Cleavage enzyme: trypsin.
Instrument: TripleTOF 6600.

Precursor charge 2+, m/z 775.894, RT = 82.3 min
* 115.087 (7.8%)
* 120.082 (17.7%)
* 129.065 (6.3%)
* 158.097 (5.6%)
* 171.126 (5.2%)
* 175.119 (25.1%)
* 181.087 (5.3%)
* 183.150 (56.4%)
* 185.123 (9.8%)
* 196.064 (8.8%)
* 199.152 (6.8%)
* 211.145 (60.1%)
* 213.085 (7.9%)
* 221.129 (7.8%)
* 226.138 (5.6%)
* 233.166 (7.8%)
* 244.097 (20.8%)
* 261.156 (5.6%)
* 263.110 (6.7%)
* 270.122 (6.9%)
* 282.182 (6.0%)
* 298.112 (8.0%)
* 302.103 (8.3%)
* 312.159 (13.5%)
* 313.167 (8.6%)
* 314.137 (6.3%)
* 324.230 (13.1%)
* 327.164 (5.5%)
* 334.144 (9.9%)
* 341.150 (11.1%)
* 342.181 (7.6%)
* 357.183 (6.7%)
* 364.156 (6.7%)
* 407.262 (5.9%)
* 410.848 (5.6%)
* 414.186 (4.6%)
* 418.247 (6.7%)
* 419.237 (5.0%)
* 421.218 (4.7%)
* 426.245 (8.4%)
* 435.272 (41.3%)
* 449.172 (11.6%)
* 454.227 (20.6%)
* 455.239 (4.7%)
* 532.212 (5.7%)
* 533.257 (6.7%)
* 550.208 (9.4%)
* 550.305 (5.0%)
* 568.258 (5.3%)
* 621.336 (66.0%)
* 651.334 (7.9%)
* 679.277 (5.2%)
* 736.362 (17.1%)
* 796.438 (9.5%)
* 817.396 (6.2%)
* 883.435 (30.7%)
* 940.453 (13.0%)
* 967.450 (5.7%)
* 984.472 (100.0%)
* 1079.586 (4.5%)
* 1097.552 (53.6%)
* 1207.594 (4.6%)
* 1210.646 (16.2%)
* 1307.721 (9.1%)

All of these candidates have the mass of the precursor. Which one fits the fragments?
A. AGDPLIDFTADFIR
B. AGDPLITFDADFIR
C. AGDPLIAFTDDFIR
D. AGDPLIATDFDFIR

B (AGDPLITFDADFIR). The matched b and y ions number 12 for A, 14 for B, 11 for C and 11 for D.

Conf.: confident
Fragment ions: 120.082: imm F; 129.065: b2; 175.119: y1; 183.150: internal-PL-CO; 211.145: internal-PL; 213.085: internal-DP; 244.097: b3; 324.230: internal-PLI; 341.150: b4; 418.247: y3-NH3; 435.272: y3; 454.227: b5; 550.305: y4; 621.336: y5; 736.362: y6; 883.435: y7; 967.450: y8-NH3; 984.472: y8; 1097.552: y9; 1210.646: y10; 1307.721: y11